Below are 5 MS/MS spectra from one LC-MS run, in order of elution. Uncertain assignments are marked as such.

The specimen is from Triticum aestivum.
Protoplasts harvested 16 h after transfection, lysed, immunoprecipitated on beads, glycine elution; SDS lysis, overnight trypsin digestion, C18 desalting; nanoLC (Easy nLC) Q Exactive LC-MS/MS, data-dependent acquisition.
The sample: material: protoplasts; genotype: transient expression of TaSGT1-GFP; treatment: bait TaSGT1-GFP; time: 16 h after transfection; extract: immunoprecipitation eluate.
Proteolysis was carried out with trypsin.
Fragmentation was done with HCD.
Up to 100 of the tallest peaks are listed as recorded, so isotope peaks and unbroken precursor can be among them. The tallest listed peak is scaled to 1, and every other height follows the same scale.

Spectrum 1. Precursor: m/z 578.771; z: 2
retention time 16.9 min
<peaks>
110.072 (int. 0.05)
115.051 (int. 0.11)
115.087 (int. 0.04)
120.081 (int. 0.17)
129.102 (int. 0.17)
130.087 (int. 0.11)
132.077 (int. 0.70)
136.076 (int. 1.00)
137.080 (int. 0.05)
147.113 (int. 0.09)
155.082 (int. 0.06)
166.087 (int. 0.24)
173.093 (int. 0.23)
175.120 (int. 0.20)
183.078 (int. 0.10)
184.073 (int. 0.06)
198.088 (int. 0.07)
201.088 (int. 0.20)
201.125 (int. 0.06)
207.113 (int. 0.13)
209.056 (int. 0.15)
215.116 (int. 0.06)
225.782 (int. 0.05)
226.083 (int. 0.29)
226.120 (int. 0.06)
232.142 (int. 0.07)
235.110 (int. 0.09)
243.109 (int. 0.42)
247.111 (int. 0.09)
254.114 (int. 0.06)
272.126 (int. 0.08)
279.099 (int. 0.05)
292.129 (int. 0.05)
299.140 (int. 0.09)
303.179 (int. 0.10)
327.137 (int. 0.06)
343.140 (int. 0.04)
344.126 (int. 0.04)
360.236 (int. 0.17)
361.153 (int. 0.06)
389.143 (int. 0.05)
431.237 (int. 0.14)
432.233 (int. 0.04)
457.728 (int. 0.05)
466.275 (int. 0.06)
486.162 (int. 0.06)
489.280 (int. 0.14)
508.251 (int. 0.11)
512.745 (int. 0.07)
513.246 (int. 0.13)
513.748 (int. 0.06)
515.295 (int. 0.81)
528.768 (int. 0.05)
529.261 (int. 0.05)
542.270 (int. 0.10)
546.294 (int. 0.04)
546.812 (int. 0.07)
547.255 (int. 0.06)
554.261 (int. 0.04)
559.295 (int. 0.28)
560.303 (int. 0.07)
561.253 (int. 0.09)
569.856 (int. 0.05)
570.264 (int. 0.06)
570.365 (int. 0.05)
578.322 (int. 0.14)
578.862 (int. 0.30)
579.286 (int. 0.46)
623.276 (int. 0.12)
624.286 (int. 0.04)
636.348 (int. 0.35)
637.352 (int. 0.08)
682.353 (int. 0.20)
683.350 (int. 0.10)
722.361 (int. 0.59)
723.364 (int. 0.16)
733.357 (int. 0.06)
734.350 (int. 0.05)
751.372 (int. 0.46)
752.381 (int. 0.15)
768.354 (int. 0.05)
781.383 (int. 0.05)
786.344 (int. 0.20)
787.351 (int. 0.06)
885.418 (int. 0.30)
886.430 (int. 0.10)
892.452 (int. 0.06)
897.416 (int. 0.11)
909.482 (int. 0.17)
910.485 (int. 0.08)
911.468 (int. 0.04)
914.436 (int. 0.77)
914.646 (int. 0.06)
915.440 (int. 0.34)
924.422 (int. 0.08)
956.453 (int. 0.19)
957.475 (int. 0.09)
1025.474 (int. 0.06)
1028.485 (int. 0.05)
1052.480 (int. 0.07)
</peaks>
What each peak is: -
Putative IDs: no peptide assigned
Part of the spectrum fits: EAAYYQQGAR [z=2] - y1 175.120, b2 201.088, b3 272.126, y3 303.179, y4 431.237, y5 559.295, y6 722.361, y7 885.418, y8 956.453

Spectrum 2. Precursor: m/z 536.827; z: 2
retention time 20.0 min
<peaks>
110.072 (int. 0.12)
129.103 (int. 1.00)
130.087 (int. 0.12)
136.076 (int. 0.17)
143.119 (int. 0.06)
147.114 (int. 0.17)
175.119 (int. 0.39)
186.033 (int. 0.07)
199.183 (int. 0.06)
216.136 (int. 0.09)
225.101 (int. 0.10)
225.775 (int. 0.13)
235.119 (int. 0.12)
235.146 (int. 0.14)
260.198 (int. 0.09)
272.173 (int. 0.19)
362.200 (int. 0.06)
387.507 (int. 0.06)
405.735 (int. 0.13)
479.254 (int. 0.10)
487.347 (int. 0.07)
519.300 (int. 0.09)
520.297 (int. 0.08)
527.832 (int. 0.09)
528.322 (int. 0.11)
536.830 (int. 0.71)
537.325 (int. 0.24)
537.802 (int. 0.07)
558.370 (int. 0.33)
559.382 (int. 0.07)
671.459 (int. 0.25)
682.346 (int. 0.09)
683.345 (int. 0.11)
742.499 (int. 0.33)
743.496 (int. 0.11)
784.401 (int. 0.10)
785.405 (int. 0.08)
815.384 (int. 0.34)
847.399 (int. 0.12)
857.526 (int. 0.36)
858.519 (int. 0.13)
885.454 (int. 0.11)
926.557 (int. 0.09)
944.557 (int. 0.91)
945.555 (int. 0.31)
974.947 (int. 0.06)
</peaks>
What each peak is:
m/z 175.119: y1
m/z 216.136: b2
m/z 527.832: parent-H2O++
m/z 528.322: parent-NH3++
m/z 536.830: parent++
m/z 558.370: y5
m/z 671.459: y6
m/z 742.499: y7
m/z 743.496: y7 13C
m/z 857.526: y8
m/z 926.557: y9-H2O
m/z 944.557: y9
m/z 945.555: y9 13C
Putative IDs: {"KSDALAALKR": "almost certain, 98%"}

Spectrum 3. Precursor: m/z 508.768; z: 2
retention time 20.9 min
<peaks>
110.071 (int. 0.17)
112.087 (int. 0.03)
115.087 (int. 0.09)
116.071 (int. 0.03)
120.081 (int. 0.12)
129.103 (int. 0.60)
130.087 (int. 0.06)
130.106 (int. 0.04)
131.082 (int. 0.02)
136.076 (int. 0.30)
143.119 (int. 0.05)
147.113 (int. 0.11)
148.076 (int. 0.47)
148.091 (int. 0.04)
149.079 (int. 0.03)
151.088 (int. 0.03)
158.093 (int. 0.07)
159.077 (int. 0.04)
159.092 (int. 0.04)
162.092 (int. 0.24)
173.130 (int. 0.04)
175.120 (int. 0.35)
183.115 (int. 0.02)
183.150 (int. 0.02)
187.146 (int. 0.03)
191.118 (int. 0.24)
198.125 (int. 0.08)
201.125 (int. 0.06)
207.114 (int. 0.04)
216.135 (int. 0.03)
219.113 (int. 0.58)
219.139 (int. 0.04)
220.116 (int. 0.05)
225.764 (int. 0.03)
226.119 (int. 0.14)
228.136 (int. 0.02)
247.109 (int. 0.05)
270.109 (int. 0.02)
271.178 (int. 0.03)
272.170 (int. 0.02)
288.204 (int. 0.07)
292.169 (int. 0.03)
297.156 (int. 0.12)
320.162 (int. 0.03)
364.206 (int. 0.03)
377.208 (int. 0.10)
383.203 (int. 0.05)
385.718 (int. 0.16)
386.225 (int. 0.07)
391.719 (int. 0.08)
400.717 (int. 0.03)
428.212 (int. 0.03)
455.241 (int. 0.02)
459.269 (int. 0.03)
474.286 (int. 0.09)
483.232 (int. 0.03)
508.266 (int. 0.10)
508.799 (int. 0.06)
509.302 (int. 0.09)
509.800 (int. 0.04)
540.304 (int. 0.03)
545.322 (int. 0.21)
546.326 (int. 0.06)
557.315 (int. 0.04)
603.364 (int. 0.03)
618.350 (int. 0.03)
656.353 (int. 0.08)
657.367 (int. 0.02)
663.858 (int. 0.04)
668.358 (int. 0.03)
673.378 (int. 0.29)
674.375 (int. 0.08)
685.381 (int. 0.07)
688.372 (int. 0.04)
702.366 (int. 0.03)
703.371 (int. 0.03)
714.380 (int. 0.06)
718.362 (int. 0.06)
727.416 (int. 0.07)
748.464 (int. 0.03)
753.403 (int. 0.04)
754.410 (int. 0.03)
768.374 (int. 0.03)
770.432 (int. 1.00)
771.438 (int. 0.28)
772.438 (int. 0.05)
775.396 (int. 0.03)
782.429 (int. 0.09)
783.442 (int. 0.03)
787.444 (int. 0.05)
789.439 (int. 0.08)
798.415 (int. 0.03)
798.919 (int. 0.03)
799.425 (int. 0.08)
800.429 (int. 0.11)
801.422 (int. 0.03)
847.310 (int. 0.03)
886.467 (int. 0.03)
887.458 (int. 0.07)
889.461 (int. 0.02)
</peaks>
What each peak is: -
Putative IDs: no reliable match

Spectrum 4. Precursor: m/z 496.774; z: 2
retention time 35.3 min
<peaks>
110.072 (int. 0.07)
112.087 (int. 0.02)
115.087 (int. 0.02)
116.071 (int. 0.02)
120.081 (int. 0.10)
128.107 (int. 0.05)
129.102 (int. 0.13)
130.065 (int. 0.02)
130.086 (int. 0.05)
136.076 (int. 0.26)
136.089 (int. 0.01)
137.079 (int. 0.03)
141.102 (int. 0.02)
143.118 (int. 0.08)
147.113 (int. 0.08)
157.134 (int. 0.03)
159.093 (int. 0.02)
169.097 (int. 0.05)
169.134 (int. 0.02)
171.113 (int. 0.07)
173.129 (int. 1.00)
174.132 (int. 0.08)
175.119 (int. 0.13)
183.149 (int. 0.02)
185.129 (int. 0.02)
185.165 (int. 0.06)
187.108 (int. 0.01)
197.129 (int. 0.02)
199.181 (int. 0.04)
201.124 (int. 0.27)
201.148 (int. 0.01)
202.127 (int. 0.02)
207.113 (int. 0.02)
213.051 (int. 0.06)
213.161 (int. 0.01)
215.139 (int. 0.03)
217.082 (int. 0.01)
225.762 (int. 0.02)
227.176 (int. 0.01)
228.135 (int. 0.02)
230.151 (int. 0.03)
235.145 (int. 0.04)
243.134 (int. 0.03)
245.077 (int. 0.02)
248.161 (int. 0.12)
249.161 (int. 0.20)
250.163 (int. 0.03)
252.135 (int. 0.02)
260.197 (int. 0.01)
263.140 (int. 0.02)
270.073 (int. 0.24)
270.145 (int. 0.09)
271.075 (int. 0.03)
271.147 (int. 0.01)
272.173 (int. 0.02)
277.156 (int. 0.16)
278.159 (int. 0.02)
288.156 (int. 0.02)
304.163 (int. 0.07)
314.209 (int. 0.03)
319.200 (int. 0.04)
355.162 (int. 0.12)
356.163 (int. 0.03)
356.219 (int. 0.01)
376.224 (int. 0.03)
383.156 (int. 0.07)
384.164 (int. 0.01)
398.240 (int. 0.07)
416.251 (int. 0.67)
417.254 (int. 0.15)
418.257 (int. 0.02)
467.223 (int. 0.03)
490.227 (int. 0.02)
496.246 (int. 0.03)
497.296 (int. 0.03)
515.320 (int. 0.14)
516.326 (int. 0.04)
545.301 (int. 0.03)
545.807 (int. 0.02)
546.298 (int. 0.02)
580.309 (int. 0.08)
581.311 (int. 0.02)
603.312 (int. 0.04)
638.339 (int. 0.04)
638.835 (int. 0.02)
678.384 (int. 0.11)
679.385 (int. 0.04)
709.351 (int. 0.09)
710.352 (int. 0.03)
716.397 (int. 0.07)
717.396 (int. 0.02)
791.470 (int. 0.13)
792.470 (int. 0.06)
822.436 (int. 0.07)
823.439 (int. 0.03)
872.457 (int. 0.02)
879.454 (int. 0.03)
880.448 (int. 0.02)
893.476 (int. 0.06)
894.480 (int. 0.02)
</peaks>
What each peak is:
m/z 112.087: Imm-R-NH3
m/z 136.076: Imm-Y
m/z 137.079: Imm-Y 13C
m/z 143.118: a2
m/z 171.113: b2
m/z 175.119: y1
m/z 304.163: y2
m/z 467.223: y3
m/z 580.309: y4
m/z 581.311: y4 13C
m/z 709.351: y5
m/z 710.352: y5 13C
m/z 822.436: y6
m/z 823.439: y6 13C
m/z 893.476: y7
m/z 894.480: y7 13C
Putative IDs: {"VALELYER": "almost certain, 98%"}
Protein: alpha,alpha-trehalose-phosphate synthase (UDP-forming) (A0A3B6LM04)
Another precursor seems to contribute: SILYVPATK [z=2] - y1 147.113, b2 201.124, y2 248.161, b3 314.209, y3 319.200, y4 416.251, y5 515.320, y6 678.384, y7 791.470

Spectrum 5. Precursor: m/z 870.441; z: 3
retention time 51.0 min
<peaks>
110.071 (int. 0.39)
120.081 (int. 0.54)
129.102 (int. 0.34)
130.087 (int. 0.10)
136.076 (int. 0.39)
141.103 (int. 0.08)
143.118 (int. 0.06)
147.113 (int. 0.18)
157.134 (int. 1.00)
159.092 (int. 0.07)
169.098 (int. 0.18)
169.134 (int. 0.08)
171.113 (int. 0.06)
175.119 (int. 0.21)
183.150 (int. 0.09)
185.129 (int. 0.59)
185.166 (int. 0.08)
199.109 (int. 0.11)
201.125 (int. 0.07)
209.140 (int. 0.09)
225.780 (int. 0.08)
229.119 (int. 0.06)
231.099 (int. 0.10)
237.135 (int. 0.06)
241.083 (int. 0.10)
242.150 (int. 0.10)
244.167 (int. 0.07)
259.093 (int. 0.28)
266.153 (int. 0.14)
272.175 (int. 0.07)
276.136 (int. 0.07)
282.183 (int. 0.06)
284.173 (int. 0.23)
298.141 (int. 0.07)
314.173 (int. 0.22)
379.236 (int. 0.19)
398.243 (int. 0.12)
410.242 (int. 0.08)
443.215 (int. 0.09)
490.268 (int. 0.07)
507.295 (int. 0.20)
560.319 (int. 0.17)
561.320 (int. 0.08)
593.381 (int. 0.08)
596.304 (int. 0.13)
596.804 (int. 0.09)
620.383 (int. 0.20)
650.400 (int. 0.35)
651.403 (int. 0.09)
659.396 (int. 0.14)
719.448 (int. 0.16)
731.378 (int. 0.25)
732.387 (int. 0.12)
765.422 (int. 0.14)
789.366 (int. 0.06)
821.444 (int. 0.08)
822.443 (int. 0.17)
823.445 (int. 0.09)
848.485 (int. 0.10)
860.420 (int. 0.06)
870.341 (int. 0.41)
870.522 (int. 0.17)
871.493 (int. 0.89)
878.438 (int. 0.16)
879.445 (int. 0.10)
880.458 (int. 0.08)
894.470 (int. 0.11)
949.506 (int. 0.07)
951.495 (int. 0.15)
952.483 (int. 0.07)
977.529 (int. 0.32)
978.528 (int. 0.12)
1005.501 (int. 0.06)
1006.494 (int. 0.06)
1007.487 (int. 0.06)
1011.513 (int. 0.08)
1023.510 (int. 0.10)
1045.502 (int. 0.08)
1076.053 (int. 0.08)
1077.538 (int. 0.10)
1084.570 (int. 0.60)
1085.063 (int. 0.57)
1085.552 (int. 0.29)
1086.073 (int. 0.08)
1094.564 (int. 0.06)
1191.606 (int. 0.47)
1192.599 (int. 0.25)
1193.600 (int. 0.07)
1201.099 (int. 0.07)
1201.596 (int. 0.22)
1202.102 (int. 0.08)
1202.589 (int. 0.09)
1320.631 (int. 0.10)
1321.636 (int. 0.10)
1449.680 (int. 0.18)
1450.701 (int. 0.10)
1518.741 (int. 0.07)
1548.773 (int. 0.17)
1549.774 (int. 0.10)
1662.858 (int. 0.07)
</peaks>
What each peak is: -
Putative IDs: unidentified